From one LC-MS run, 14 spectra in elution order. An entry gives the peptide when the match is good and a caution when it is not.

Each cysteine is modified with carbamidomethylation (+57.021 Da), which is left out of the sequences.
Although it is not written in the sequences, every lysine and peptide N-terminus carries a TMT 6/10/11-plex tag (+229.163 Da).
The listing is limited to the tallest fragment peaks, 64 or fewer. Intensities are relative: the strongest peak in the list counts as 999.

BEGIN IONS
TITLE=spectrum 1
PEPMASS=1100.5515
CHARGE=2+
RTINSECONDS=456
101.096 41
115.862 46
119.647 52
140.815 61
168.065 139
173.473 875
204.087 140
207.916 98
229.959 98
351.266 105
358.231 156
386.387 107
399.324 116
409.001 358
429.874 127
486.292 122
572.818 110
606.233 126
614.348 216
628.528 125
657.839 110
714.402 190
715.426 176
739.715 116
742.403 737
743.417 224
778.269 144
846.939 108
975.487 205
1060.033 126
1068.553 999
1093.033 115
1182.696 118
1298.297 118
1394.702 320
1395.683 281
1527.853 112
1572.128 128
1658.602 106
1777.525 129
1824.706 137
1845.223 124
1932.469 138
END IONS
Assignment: not identified

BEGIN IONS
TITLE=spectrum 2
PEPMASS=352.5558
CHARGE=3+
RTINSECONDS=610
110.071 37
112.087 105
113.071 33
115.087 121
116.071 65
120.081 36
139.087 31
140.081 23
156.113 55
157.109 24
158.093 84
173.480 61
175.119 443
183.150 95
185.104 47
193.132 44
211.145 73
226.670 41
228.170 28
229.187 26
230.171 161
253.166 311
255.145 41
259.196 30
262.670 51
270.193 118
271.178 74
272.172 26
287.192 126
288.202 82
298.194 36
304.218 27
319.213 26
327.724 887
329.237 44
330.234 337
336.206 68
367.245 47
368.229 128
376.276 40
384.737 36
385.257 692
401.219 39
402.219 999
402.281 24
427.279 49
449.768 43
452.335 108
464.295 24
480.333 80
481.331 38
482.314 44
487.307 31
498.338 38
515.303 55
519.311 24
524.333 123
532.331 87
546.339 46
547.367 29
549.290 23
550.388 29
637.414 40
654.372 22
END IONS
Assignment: GDLRPLR (prob. 90%)
Calculated mass: 1054.6450 Da
Intensity explained: 68%
From protein: Protein BCCIP homolog (CHLRE_03g200991v5, A0A2K3DZK3)
Residues: 348-354
Fragment annotation:
175.119,y1
288.202,y2
385.257,y3
193.132,y3^2
327.724,y5^2
287.192,b1
402.219,b2
515.303,b3
336.206,b4^2
384.737,b5^2
157.109,y1-18
158.093,y1-17
270.193,y2-18
367.245,y3-18
368.229,y3-17
524.333,y4-17
262.670,y4-17^2
637.414,y5-17
319.213,y5-17^2
654.372,b4-17
259.196,a1
487.307,a3
183.150,PL-28 internal
211.145,PL internal
480.333,LRPL internal
112.087,imm R-17
230.171,tag ion

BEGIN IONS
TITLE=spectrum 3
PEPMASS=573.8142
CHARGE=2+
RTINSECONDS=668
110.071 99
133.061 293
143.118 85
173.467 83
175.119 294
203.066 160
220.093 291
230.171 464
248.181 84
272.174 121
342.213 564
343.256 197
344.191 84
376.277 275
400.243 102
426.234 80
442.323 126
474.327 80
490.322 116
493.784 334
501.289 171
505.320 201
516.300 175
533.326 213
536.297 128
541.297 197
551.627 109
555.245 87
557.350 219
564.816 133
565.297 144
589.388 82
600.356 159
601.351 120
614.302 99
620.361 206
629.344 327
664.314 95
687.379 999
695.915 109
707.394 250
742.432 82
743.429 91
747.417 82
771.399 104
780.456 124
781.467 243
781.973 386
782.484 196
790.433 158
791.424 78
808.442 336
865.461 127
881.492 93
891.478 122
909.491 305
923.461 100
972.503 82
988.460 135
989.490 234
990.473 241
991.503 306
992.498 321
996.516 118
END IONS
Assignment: unknown

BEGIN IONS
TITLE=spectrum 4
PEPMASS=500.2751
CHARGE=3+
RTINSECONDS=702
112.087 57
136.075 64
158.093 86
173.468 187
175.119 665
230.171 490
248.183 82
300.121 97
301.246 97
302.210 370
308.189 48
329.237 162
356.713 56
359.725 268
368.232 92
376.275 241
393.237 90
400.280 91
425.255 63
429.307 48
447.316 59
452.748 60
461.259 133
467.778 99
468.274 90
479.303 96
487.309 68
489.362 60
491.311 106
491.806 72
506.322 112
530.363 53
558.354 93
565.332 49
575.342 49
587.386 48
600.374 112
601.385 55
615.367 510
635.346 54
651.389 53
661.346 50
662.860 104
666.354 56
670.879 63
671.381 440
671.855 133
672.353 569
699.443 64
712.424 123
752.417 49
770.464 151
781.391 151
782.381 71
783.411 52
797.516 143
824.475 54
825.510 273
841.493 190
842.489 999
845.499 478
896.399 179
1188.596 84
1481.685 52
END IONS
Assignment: YLCDDAKR (prob. 75%)
Fragment annotation:
175.119,y1
302.210,y3^2
359.725,y4^2
393.237,b1
506.322,b2
666.354,b3
781.391,b4
896.399,b5
662.860,b7^2
158.093,y1-17
112.087,imm R-17
136.075,imm Y
230.171,tag ion

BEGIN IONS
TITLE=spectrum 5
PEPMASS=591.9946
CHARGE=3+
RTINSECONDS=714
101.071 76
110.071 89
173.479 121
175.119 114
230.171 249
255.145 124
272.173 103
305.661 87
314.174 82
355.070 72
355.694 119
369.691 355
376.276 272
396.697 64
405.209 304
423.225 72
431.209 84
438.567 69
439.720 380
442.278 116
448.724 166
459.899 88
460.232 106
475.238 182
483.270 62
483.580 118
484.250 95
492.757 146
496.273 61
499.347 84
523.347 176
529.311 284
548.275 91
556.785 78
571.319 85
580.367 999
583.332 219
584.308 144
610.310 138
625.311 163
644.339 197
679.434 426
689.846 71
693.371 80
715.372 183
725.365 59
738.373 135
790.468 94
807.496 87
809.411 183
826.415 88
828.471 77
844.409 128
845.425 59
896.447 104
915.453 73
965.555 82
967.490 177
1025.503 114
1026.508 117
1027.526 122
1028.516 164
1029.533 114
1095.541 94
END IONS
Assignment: HENQASAQVGFK (prob. 99%)
Calculated mass: 1772.9575 Da
Intensity explained: 55%
Fragment annotation:
376.276,y1
523.347,y2
580.367,y3
679.434,y4
807.496,y5
965.555,y7
496.273,b2
610.310,b3
305.661,b3^2
738.373,b4
369.691,b4^2
809.411,b5
405.209,b5^2
896.447,b6
448.724,b6^2
967.490,b7
484.250,b7^2
1095.541,b8
548.275,b8^2
790.468,y5-17
396.697,b5-17^2
439.720,b6-18^2
475.238,b7-18^2
101.071,imm Q
110.071,imm H
230.171,tag ion

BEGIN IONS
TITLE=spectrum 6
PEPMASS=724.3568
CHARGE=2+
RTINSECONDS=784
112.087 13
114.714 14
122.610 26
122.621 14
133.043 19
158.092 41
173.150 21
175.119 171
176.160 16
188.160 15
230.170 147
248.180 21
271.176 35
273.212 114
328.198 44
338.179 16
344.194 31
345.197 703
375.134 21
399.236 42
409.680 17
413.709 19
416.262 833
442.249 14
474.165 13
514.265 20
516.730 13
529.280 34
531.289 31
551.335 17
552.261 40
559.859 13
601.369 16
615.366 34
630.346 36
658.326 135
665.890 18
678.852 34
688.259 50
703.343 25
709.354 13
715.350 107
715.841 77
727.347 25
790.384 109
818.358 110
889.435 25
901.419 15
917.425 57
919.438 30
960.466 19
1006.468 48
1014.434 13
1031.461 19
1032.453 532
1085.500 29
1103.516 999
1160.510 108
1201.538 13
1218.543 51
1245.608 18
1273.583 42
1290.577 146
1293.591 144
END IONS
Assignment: DPSECVDAGLR (prob. 99%)
Calculated mass: 1446.6976 Da
Intensity explained: 83%
From protein: C-type lectin domain-containing protein (CHLRE_03g155750v5, A0A2K3DW02)
Residues: 92-102
Fragment annotation:
175.119,y1
416.262,y4
531.289,y5
790.384,y7
919.438,y8
1006.468,y9
1103.516,y10
552.261,y10^2
345.197,b1
442.249,b2
529.280,b3
658.326,b4
818.358,b5
917.425,b6
1032.453,b7
1160.510,b9
1273.583,b10
158.092,y1-17
271.176,y2-17
328.198,y3-17
399.236,y4-17
514.265,y5-17
901.419,y8-18
1085.500,y10-18
1014.434,b7-18
889.435,a6
715.350,prec-18^2
715.841,prec-17^2
375.134,CVD internal
474.165,PSEC internal
688.259,PSECVD internal
112.087,imm R-17
133.043,imm C(cam)
230.170,tag ion

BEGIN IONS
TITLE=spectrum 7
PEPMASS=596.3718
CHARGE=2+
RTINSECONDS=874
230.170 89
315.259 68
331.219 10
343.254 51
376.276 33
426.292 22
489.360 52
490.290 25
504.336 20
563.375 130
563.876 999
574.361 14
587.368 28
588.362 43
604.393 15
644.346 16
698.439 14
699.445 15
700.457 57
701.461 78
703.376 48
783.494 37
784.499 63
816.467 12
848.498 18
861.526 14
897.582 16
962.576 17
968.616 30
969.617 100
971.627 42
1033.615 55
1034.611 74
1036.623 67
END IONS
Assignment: TGTVDIK (prob. 40%)
Fragment annotation:
376.276,y1
489.360,y2
604.393,y3
861.526,y6
331.219,b1
588.362,b4
703.376,b5
816.467,b6
587.368,prec-18^2
230.170,tag ion

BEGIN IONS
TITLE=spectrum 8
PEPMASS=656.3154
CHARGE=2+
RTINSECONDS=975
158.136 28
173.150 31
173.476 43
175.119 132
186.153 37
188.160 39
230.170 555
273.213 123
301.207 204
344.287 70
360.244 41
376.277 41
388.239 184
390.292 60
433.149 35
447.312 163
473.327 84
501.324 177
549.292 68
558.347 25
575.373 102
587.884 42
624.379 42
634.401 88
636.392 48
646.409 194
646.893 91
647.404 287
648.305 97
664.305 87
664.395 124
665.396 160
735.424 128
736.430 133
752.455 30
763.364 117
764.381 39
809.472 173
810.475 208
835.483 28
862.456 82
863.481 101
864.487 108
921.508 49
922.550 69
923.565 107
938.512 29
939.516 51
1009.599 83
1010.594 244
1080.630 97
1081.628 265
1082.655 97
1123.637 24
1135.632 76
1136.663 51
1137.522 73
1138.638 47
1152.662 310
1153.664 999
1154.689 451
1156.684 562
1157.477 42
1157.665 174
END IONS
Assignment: GFDDVVCDR (prob. 35%)
Fragment annotation:
175.119,y1
648.305,y5
549.292,b3
664.305,b4
862.456,b6
1137.522,b8
433.149,y3-17
230.170,tag ion

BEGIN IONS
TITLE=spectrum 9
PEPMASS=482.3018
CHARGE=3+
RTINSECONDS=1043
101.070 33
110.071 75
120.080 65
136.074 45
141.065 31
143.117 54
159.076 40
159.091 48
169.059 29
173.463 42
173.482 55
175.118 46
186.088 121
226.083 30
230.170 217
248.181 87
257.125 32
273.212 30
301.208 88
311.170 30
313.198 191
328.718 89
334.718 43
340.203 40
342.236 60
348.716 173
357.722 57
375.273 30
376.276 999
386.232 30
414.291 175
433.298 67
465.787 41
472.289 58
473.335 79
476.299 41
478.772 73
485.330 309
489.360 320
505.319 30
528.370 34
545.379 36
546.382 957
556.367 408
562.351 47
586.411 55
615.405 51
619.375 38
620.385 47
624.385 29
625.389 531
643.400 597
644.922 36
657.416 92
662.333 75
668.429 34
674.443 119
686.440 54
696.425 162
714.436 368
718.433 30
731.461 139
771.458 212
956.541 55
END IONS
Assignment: AIAASAGQGLK (prob. 99%)
Calculated mass: 1443.8815 Da
Intensity explained: 75%
From protein: ABC transporter domain-containing protein (CHLRE_05g241350v5, A0A2K3DT81)
Residues: 1405-1415
Fragment annotation:
376.276,y1
489.360,y2
546.382,y3
674.443,y4
731.461,y5
301.208,b1
414.291,b2
485.330,b3
556.367,b4
643.400,b5
714.436,b6
771.458,b7
956.541,b9
528.370,y3-18
657.416,y4-17
357.722,y5-17^2
625.389,b5-18
696.425,b6-18
273.212,a1
615.405,a5
686.440,a6
476.299,prec-18^3
141.065,AS-18 internal
159.076,AS internal
186.088,GQ internal
257.125,AGQ internal
101.070,imm Q
230.170,tag ion

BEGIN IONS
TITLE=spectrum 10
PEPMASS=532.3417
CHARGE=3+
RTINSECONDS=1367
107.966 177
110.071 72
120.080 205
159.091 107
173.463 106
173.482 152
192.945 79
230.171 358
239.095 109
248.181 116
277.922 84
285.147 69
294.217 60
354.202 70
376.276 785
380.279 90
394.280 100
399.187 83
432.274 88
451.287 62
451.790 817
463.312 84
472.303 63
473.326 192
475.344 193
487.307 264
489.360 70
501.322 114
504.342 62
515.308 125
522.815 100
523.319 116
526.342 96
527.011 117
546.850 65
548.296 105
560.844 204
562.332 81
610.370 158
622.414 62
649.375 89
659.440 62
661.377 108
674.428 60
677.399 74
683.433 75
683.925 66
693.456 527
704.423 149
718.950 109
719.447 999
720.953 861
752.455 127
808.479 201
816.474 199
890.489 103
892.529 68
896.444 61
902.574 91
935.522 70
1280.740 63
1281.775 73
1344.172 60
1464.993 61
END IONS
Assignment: KSIDAFVK (prob. 90%)
Calculated mass: 1594.0063 Da
Intensity explained: 40%
From protein: Cyanobacterial aminoacyl-tRNA synthetase CAAD domain-containing protein (CHLRE_10g433950v5, A8IAW5)
Residues: 138-145
Fragment annotation:
376.276,y1
475.344,y2
622.414,y3
693.456,y4
808.479,y5
294.217,b1^2
394.280,b3^2
902.574,b4
451.790,b4^2
487.307,b5^2
560.844,b6^2
610.370,b7^2
526.342,prec-18^3
120.080,imm F
230.171,tag ion

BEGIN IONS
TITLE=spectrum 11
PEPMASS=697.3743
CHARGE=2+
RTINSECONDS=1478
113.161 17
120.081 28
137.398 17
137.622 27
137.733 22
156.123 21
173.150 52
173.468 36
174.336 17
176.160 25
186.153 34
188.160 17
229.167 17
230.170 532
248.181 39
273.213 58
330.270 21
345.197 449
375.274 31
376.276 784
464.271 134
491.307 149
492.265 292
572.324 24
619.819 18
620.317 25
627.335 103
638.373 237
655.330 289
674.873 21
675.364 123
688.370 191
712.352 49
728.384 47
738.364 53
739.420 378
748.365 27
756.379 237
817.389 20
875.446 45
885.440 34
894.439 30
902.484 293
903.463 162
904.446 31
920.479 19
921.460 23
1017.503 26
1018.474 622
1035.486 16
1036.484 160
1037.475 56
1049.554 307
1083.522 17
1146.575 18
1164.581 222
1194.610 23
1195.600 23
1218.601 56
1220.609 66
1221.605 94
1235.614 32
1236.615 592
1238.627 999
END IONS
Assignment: DFYTFDK (prob. 95%)
Calculated mass: 1392.7331 Da
Intensity explained: 60%
From protein: Calcium-dependent protein kinase (CHLRE_19g750597v5, A0A2K3CND8)
Residues: 32-38
Fragment annotation:
376.276,y1
491.307,y2
638.373,y3
739.420,y4
902.484,y5
1049.554,y6
345.197,b1
492.265,b2
655.330,b3
756.379,b4
1018.474,b6
738.364,b4-18
885.440,b5-18
464.271,a2
627.335,a3
728.384,a4
688.370,prec-18^2
120.081,imm F
230.170,tag ion

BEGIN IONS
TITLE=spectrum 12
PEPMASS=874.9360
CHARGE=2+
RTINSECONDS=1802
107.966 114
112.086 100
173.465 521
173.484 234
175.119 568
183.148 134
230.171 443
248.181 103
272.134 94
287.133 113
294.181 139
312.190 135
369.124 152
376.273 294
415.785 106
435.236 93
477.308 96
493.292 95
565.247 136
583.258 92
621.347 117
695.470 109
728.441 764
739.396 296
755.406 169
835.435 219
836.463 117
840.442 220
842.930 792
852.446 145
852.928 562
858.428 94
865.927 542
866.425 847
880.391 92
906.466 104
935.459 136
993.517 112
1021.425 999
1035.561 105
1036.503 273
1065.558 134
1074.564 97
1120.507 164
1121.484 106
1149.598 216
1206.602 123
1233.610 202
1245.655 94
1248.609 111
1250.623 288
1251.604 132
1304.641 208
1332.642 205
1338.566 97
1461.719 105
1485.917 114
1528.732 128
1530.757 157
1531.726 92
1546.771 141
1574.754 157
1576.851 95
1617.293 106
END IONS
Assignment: unidentified

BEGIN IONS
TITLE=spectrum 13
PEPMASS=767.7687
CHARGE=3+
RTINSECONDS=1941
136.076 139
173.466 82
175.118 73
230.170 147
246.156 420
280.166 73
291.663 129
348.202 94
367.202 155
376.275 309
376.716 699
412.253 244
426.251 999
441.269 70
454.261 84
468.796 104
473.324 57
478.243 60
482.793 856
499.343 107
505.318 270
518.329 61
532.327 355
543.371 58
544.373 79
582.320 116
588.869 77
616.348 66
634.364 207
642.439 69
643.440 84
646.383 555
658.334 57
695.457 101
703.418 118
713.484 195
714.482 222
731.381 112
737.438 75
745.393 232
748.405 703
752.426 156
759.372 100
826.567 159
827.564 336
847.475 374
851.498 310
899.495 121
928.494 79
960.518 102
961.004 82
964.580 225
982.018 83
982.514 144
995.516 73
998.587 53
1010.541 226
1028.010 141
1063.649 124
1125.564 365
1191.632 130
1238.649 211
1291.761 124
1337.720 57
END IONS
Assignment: SHQLGVLVLDYVNEEK (prob. 99%)
Calculated mass: 2300.2782 Da
Intensity explained: 65%
From protein: Intraflagellar transport protein 144 (IFT144, A9XPA7)
Residues: 1081-1096
Fragment annotation:
376.275,y1
505.318,y2
634.364,y3
748.405,y4
847.475,y5
1010.541,y6
1125.564,y7
1238.649,y8
1337.720,y9
454.261,b2
582.320,b3
291.663,b3^2
348.202,b4^2
752.426,b5
376.716,b5^2
851.498,b6
426.251,b6^2
964.580,b7
482.793,b7^2
1063.649,b8
532.327,b8^2
588.869,b9^2
1291.761,b10
646.383,b10^2
616.348,y3-18
731.381,y4-17
441.269,LVLD internal
136.076,imm Y
230.170,tag ion

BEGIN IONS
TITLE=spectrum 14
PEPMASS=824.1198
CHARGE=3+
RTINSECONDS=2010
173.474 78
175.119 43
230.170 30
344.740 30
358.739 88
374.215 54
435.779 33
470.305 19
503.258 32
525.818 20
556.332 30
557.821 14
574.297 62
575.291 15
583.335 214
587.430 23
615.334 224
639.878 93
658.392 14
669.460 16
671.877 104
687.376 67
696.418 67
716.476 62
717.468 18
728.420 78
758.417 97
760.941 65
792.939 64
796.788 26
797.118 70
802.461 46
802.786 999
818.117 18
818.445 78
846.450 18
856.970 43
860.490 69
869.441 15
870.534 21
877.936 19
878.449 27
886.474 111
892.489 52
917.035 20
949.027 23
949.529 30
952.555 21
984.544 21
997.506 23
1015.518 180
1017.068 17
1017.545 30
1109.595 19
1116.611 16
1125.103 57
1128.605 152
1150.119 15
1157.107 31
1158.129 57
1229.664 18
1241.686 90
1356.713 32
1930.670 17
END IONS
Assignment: KEPGPM[Oxidation]DIIEQALAEAQR (prob. 99%)
Calculated mass: 2469.3303 Da
Intensity explained: 70%
From protein: Calcium-dependent protein kinase (CHLRE_13g571700v5, A8HSJ3)
Residues: 35-52
Fragment annotation:
175.119,y1
374.215,y3
503.258,y4
574.297,y5
687.376,y6
758.417,y7
886.474,y8
1015.518,y9
1128.605,y10
1241.686,y11
1356.713,y12
877.936,y16^2
587.430,b1
716.476,b2
358.739,b2^2
435.779,b4^2
557.821,b6^2
1229.664,b7
615.334,b7^2
671.877,b8^2
728.420,b9^2
792.939,b10^2
856.970,b11^2
892.489,b12^2
949.027,b13^2
984.544,b14^2
869.441,y8-17
997.506,y9-18
802.786,prec-64^3
818.117,prec-18^3
818.445,prec-17^3
230.170,tag ion
949.529,b13^2 iso1

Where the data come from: The biological source of the sample is Chlamydomonas reinhardtii. Sample details: material: extracellular vesicles from culture medium. Digestion was done with trypsin. MS2 spectra: HCD, acquired on Orbitrap Fusion.